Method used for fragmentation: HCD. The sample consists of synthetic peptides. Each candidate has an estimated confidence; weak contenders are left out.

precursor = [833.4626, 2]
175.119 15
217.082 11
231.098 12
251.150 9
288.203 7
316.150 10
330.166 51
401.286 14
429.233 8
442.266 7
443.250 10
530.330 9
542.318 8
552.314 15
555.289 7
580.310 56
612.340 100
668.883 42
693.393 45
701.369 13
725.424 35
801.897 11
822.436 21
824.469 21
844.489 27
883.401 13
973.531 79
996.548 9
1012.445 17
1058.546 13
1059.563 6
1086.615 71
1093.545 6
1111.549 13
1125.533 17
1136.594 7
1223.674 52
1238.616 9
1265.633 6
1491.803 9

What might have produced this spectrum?
* SELLHIESQVELLR (99%)

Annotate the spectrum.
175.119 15 y(1)
217.082 11 b(2)
231.098 12 ?
251.150 9 int(LH)
288.203 7 y(2)
316.150 10 ?
330.166 51 b(3)
401.286 14 y(3)
429.233 8 ?
442.266 7 ?
443.250 10 b(4)
530.330 9 y(4)
542.318 8 ?
552.314 15 a(5)
555.289 7 ?
580.310 56 b(5)
612.340 100 y(10)++
668.883 42 y(11)++
693.393 45 b(6)
701.369 13 ?
725.424 35 y(12)++
801.897 11 ?
822.436 21 b(7)
824.469 21 ?
844.489 27 y(7)
883.401 13 ?
973.531 79 y(8)
996.548 9 ?
1012.445 17 ?
1058.546 13 ?
1059.563 6 ?
1086.615 71 y(9)
1093.545 6 ?
1111.549 13 ?
1125.533 17 ?
1136.594 7 b(10)
1223.674 52 y(10)
1238.616 9 ?
1265.633 6 b(11)
1491.803 9 b(13)

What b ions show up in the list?
b2, b3, b4, b5, b6, b7, b10, b11 and b13.